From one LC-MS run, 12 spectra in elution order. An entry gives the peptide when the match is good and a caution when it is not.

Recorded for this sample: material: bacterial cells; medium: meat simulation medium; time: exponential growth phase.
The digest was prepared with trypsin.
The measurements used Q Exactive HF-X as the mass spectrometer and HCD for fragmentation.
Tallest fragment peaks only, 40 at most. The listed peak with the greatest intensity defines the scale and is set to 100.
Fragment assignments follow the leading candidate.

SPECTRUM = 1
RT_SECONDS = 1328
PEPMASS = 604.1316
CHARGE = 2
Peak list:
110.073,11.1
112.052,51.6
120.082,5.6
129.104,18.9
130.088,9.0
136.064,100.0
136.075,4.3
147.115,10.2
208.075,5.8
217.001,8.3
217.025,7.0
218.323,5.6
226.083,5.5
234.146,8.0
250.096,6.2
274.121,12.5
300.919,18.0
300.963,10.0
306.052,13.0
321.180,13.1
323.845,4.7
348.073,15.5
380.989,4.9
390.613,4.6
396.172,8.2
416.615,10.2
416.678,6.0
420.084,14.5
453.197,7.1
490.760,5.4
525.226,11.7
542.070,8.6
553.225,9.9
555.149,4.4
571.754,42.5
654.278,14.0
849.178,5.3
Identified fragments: none
Proposed sequence: unknown

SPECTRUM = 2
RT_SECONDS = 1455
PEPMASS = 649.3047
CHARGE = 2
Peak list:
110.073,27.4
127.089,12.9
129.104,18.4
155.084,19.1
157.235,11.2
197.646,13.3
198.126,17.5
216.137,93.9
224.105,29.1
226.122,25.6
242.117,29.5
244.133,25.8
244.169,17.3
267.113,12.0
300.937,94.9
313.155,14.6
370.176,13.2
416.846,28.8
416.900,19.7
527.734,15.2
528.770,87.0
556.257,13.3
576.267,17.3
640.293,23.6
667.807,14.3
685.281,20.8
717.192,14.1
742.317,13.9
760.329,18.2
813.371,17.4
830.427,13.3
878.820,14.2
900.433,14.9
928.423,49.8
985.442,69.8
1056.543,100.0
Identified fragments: none
Proposed sequence: no reliable match

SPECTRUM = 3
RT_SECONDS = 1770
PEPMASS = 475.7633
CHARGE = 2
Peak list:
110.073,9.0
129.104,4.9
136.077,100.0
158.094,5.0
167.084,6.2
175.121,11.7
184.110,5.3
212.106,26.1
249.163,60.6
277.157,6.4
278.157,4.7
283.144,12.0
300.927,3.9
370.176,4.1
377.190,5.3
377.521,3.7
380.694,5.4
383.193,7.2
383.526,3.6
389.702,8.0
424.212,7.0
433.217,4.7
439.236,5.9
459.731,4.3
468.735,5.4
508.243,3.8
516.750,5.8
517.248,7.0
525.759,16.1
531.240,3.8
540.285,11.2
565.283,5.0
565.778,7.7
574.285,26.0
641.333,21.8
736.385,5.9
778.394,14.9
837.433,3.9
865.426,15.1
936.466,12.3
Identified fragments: imm Y = 136.08, y_1-NH3 = 158.09, y_1 = 175.12, y_6 = 736.39, y_7 = 837.43
Proposed sequence: ITYNGQVR
Posterior probability: 0.45

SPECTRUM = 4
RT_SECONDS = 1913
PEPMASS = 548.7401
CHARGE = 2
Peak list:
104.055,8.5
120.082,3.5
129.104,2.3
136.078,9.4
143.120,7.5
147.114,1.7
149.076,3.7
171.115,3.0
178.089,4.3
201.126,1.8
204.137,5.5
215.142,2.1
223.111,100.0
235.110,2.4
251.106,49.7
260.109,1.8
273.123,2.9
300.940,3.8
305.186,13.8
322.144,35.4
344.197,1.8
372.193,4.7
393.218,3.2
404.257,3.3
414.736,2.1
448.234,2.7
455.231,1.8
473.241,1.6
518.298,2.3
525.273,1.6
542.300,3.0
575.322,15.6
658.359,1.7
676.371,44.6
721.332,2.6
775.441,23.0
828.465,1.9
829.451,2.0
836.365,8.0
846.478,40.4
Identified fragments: none
Proposed sequence: not identified

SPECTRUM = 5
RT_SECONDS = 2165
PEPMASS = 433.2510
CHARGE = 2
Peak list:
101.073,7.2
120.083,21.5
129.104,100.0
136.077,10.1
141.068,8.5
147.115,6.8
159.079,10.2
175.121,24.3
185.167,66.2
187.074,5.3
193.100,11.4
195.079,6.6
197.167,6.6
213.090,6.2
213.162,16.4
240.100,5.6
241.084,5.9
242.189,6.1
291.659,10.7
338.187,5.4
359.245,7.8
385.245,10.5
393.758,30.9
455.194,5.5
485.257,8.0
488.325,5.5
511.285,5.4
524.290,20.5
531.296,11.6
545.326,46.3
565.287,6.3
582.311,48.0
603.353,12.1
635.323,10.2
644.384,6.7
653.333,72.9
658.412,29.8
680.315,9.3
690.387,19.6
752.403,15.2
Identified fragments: imm F = 120.08, y_1 = 175.12, a_2 = 185.17, b_2 = 213.16, y_4 = 524.29, y_5-H2O = 635.32, y_5 = 653.33, y_6 = 752.40
Proposed sequence: LVETFTR
Posterior probability: 0.80

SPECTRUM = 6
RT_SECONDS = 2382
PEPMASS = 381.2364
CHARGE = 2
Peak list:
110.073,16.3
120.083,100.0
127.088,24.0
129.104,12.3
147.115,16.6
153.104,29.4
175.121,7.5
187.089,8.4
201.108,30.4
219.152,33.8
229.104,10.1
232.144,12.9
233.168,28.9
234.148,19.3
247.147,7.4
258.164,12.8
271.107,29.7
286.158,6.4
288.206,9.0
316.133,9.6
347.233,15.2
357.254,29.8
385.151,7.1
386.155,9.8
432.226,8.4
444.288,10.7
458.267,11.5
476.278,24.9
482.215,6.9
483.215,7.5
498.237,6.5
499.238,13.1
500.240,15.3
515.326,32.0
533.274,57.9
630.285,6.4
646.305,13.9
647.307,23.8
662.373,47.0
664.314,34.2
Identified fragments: imm F = 120.08, y_1-H2O = 129.10, y_1 = 147.12, a_2 = 219.15, b_2 = 247.15, y_5 2+ = 258.16, y_3 = 357.25, y_4 = 444.29, y_5 = 515.33
Proposed sequence: VFASPLK
Posterior probability: 0.55

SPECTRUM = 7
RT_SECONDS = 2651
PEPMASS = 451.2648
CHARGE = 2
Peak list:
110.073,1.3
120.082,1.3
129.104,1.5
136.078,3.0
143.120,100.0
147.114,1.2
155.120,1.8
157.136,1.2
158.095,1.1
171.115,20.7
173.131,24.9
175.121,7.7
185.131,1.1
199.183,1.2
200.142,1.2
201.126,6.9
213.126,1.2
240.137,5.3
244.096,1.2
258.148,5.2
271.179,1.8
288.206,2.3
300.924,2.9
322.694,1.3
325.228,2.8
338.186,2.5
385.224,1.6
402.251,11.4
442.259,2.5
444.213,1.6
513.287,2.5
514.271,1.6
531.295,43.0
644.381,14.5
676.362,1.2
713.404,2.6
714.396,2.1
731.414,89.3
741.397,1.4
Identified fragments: a_2 = 143.12, y_1-NH3 = 158.10, b_2 = 171.12, int(IS-CO) = 173.13, y_1 = 175.12, int(IS) = 201.13, b_3-H2O = 240.14, int(EN) = 244.10, b_3 = 258.15, y_2-NH3 = 271.18, y_2 = 288.21, y_5 2+ = 322.69, y_3-NH3 = 385.22, y_3 = 402.25, p-H2O 2+ = 442.26, int(SIEN) = 444.21, y_4-H2O = 513.29, y_4-NH3 = 514.27, y_4 = 531.30, y_5 = 644.38, y_6-H2O = 713.40, y_6 = 731.41
Proposed sequence: GISIENLR
Posterior probability: 0.95
Mass error: +13.5 ppm
Share of listed intensity explained: 92%
Cleavages seen: 6 of 7
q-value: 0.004

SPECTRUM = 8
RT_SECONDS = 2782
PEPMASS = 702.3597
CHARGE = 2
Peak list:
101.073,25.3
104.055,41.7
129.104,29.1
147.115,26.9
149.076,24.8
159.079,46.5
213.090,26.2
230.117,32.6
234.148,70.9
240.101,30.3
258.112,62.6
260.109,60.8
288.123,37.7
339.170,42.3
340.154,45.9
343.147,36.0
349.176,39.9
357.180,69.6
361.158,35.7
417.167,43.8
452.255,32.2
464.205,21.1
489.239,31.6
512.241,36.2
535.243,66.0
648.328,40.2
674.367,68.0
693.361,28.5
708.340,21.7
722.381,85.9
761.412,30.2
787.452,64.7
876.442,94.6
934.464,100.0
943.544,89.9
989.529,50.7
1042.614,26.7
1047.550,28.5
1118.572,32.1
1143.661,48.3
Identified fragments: none
Proposed sequence: no confident match

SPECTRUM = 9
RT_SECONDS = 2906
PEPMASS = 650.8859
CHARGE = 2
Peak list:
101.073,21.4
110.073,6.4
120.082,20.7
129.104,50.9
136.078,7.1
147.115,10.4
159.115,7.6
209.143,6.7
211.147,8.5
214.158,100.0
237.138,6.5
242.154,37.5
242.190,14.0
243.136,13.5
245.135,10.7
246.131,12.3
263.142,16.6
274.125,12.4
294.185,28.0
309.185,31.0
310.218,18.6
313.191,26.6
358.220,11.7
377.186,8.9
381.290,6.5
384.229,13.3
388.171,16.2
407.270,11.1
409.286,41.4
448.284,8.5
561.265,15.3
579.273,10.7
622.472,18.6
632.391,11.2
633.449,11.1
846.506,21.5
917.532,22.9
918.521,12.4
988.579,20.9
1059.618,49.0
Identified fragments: none
Proposed sequence: no reliable match

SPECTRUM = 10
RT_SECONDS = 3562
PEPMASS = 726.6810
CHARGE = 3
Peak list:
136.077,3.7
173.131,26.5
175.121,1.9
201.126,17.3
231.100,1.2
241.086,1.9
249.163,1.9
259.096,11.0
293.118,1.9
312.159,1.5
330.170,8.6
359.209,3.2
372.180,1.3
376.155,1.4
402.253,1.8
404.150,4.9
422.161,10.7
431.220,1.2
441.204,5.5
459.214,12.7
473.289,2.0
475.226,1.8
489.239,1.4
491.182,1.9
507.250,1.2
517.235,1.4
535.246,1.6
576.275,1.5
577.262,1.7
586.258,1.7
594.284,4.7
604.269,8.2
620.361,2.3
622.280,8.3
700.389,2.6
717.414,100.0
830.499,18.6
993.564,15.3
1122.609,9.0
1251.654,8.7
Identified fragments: none
Proposed sequence: no reliable match

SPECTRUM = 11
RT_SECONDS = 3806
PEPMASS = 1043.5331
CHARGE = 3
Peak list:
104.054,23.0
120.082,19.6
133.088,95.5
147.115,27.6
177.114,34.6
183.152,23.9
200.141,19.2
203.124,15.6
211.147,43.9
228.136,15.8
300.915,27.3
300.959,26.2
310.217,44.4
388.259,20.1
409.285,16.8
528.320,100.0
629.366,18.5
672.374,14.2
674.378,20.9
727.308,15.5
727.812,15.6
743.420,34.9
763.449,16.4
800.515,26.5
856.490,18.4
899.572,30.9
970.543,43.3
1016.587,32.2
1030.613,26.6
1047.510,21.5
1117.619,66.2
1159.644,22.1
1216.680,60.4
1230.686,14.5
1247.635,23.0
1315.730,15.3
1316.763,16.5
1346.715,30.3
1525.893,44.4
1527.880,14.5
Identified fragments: none
Proposed sequence: unidentified

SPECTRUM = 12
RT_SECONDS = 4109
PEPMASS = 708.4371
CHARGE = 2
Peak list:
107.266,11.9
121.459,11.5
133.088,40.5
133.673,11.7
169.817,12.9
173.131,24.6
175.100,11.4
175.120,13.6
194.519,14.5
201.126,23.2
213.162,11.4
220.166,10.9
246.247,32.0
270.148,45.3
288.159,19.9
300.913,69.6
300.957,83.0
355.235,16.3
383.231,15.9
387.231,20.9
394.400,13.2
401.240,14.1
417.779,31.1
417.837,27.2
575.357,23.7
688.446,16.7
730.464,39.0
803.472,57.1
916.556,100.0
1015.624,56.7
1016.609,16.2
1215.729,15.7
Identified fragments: a_2 = 173.13, y_1 = 175.12, b_2 = 201.13, int(LV) = 213.16, b_3-H2O = 270.15, b_3 = 288.16, b_4-H2O = 383.23, int(SSLV) = 387.23, b_4 = 401.24, y_5 = 575.36, y_6 = 688.45, y_7 = 803.47, y_8 = 916.56, y_9 = 1015.62, y_11 = 1215.73
Proposed sequence: LSSLVIDILSLSR
Posterior probability: 0.99
Mass error: +14.2 ppm
Share of listed intensity explained: 50%
Cleavages seen: 8 of 12
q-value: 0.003